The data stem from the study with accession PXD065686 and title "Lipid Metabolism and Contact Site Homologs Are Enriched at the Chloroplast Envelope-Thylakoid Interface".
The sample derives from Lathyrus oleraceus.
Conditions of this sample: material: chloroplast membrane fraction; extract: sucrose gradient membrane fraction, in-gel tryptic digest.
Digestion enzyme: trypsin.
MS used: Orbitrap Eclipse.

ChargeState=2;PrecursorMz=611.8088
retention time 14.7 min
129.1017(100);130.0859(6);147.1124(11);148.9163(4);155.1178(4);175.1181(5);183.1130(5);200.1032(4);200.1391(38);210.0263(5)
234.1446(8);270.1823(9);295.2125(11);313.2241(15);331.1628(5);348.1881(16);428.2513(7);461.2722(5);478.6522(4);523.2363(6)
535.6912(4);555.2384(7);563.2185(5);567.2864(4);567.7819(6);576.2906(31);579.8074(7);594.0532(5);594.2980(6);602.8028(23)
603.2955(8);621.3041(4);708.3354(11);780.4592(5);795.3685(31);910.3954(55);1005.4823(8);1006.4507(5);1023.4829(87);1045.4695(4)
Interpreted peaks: y1 (147.1124), y2 (234.1446), y3 (348.1881), y4 (461.2722), y5 (621.3041), y6 (708.3354), y7 (795.3685), y8 (910.3954), y9 (1023.4829), y10^2 (576.2906), b2 (200.1391), b3 (313.2241), b4 (428.2513), y1-H2O (129.1017), y1-NH3 (130.0859), y3-NH3 (331.1628), y9-NH3 (1006.4507), y10-H2O^2 (567.2864), y10-NH3^2 (567.7819), b2-NH3 (183.1130), b3-H2O (295.2125), prec-H2O^2 (602.8028), prec-NH3^2 (603.2955)
Assignment: AKLDSSC(+57.02)INSK
Probability: 99%
Other possibilities: n/a
Share of listed intensity explained: 84%
Backbone bonds with an ion: 10 of 10
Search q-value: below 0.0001
Protein: Uncharacterized protein (KIW84_064008, A0A9D4WBJ9)
Residues: 574-584
Protein's organism: Pisum sativum
Residues the ladder does not order: none